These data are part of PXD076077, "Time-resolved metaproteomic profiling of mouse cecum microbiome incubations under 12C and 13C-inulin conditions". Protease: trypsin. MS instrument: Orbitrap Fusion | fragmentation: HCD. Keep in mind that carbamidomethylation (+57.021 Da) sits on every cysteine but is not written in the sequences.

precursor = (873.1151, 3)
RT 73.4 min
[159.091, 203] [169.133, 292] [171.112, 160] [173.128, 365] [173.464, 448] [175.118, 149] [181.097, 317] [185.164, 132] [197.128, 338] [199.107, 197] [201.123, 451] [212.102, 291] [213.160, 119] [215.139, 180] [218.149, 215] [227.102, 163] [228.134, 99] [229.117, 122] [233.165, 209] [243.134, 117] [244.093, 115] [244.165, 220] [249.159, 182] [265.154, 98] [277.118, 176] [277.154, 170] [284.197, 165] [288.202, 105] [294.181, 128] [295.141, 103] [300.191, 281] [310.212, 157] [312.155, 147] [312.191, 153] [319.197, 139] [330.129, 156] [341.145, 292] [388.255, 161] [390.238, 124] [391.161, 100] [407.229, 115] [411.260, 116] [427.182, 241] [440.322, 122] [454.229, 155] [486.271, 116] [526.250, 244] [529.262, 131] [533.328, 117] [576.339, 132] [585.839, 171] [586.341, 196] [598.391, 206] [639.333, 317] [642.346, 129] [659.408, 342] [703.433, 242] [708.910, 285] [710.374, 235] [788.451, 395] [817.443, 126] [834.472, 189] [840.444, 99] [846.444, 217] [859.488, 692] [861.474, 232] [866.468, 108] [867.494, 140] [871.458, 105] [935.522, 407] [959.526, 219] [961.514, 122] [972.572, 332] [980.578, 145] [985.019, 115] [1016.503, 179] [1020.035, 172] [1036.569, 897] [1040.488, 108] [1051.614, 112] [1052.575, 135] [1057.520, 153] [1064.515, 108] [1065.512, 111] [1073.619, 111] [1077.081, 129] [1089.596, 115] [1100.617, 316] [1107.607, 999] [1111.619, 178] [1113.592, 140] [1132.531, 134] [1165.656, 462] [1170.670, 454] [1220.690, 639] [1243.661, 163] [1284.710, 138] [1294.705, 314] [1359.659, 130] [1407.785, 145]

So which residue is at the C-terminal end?
Lysine (K)

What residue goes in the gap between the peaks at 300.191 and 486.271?
Delta = 186.080; match: tryptophan (W) (residue mass 186.079).

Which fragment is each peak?
mz,ion
218.15,y2
388.26,y4
659.41,y7
788.45,y8
859.49,y9
972.57,y10
1073.62,y11
1170.67,y12
585.84,y12++
1284.71,y13
201.12,b2
300.19,b3
486.27,b4
1057.52,b10
1040.49,b10-NH3
173.13,a2
284.20,int IAV
294.18,int PTL-H2O
312.19,int PTL
341.15,int ENP
391.16,int FEN
159.09,imm. W
586.34,y12++ iso1

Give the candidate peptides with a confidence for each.
TVVWNGPM(+15.99)GVFENPTLAEGTIAVAK
Posterior probability: 0.99

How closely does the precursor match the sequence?
The calculated m/z is 873.1159, so the error is -0.9 ppm.

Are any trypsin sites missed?
Missed cleavages: none.

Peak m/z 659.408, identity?
What appears at m/z 659.408 is y7, namely the last 7 residues (GTIAVAK), charge 1+.